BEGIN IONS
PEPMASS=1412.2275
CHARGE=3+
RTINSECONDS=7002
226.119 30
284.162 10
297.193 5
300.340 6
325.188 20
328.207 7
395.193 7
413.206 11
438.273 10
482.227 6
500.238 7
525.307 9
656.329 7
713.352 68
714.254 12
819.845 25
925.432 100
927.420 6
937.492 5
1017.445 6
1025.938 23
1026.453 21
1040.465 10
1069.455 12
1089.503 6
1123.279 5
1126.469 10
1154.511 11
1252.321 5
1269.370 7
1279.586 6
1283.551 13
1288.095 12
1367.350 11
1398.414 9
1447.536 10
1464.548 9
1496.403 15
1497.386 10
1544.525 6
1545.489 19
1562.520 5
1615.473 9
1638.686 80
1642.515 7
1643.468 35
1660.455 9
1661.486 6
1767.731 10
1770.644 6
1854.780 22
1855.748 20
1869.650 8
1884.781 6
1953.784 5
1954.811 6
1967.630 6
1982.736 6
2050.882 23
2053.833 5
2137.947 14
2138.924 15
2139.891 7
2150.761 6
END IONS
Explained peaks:
y2 +FR[Label:13C(6)] 328.207
y5 +PC[Carbamidomethyl]A 656.329
y6 +G 713.352
y8 +PD 925.432
y9 +D 1040.465
y10 +N 1154.511
y11 +E 1283.551
y14 +PEE 1638.686
y14^2 819.845
y15 +E 1767.731
y16 +S 1854.780
y17 +V 1953.784
y18 +P 2050.882
y18^2 1025.938
y19 +S 2137.947
y19^2 1069.455
y23^2 1288.095
y34^2 2053.833
b9 1269.370
b12 +DEF 1660.455
y18-17^2 1017.445
y23-17^2 1279.586
b8-17 1123.279
b9-17 1252.321
b10-17 1367.350
b11-17 1496.403
b12-98 1562.520
b12-17 1643.468
b15-17 1967.630
PQ internal 226.119
SPV internal 284.162
PQV internal 325.188
PVSE internal 413.206
PQVL internal 438.273
PQVLS internal 525.307
Peptide call: QYDFHS[Phospho]S[Phospho]DEDEFPQVLSPVSEPEEENDPDGPC[Carbamidomethyl]AFR[Label:13C(6)] (confidence 55%) / QY[Phospho]DFHS[Phospho]SDEDEFPQVLSPVSEPEEENDPDGPC[Carbamidomethyl]AFR[Label:13C(6)] (confidence 20%) / QY[Phospho]DFHSS[Phospho]DEDEFPQVLSPVSEPEEENDPDGPC[Carbamidomethyl]AFR[Label:13C(6)] (confidence 10%)
Same sequence; the site is what is uncertain.
Protein: Enhancer of polycomb homolog 2 (EPC2, Q52LR7)
Location: 367-401
Measured neutral mass: 4233.661 Da

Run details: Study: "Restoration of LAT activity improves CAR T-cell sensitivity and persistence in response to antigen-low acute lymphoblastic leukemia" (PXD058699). The sample was sourced from Homo sapiens. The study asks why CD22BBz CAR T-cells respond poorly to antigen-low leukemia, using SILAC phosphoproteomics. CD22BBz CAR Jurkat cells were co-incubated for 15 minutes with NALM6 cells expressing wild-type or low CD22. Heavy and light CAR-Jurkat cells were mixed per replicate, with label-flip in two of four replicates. Sample conditions: strain: Jurkat (CD22BBz CAR clone) co-incubated with NALM6; material: cells; time: 15 min co-incubation; extract: phosphopeptides (TiO2 and Fe-NTA enrichment); fraction: high pH fraction 11. Proteolytic enzyme: trypsin. MS/MS on Q Exactive HF-X, fragmentation by HCD.